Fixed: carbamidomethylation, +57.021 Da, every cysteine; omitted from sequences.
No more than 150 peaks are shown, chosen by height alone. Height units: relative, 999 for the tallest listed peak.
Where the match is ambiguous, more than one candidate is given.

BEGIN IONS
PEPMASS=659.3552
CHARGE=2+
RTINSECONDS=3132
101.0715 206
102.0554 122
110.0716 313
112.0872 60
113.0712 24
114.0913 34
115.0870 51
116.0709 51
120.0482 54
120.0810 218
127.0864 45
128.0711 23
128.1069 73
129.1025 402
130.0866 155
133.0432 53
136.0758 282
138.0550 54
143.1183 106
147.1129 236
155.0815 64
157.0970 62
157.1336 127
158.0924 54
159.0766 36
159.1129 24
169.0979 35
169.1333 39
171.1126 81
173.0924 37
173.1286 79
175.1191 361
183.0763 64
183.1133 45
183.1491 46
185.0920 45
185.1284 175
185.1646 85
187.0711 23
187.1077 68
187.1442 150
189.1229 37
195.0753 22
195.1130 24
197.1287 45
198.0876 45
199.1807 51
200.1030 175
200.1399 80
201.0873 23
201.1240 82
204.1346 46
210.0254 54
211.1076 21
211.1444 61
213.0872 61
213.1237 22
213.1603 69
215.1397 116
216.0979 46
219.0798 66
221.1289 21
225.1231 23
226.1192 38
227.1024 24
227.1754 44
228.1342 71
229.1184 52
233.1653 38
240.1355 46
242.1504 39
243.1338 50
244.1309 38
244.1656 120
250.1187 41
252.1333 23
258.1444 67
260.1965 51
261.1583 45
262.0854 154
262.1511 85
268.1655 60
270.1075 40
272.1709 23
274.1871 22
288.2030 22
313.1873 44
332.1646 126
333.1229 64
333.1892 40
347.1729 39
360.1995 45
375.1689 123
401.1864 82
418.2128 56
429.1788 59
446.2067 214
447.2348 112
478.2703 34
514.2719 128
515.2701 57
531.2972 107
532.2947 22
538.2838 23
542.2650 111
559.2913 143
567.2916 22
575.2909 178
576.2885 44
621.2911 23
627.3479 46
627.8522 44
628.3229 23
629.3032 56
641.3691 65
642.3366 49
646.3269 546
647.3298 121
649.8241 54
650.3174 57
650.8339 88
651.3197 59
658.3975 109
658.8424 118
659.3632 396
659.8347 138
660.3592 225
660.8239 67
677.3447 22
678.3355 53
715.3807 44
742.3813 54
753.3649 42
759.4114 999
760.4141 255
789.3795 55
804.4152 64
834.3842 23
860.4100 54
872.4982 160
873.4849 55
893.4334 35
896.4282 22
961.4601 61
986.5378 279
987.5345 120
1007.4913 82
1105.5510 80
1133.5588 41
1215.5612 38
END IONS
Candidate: LAM[Oxidation]NILAQNASR
Posterior probability: 99%
Modified residues: oxidation on M3
Formula: C54H96N18O18S
Explained intensity: 40%
Protein's organism: Homo sapiens
Neutral mass: 1316.696 Da
Order taken from the database: L1-A2
Peak annotations: 175.1191 -> y1; 262.1511 -> y2; 333.1892 -> y3; 447.2348 -> y4; 575.2909 -> y5; 646.3269 -> y6; 759.4114 -> y7; 872.4982 -> y8; 986.5378 -> y9; 567.2916 -> y10^2+; 185.1284 -> b2; 332.1646 -> b3; 446.2067 -> b4; 559.2913 -> b5; 158.0924 -> y1-17; 628.3229 -> y6-18; 629.3032 -> y6-17; 742.3813 -> y7-17; 268.1655 -> b3-64; 429.1788 -> b4-17; 542.2650 -> b5-17; 157.1336 -> a2; 418.2128 -> a4; 531.2972 -> a5; 627.3479 -> parent-64^2+; 650.8339 -> parent-17^2+; 313.1873 -> int. LAQ; 333.1229 -> int. AM[Oxidation]N; 375.1689 -> int. M[Oxidation]NI; 101.0715 -> imm(Q); 112.0872 -> imm(R-17); 627.8522 -> parent-64^2+ isotope; 647.3298 -> y6 isotope; 760.4141 -> y7 isotope; 987.5345 -> y9 isotope

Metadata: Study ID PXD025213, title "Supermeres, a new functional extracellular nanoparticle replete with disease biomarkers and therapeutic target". The biological source of the sample is Homo sapiens. Proteins were proteolysed with trypsin. Acquired on Q Exactive Plus with HCD.